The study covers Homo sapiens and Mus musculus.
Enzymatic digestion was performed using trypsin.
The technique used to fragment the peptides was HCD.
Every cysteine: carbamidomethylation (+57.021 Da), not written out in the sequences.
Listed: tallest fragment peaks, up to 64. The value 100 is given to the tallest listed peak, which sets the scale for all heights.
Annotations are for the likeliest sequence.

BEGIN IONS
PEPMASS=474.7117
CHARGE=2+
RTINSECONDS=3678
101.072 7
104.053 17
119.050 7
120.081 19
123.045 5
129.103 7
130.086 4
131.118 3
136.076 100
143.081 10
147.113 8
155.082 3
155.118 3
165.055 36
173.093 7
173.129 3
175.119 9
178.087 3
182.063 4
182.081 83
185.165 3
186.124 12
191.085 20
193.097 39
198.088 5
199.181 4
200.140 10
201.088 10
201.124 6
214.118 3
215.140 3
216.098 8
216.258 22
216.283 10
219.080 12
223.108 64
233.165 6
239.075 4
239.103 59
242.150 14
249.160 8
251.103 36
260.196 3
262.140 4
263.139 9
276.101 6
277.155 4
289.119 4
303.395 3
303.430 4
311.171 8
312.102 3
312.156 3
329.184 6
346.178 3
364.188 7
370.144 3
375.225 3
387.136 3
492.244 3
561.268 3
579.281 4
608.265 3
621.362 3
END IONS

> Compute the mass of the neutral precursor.
Subtract 1.00728 from the m/z and multiply the result by 2: 947.409 Da.

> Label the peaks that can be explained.
- y(1), 182.081
- y(2), 239.103
- y(3), 370.144
- b(2), 251.103
- b(3), 364.188
- b(4), 492.244
- b(5), 579.281
- b(3)-H2O, 346.178
- b(5)-H2O, 561.268
- a(2), 223.108
- internal SM-CO, 191.085
- internal QS-H2O, 198.088
- internal QS, 216.098
- internal SM, 219.080
- internal LQ, 242.150
- internal YL-CO, 249.160
- internal SMG, 276.101
- internal YL, 277.155
- internal LQS-H2O, 311.171
- internal LQS, 329.184
- Q immonium, 101.072
- M immonium, 104.053
- Y immonium, 136.076

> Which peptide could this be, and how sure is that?
SYLQSMGY
Probability correct: 0.98

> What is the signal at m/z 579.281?
m/z 579.281 is identified as b(5), representing the first 5 residues (SYLQS), charge 1+.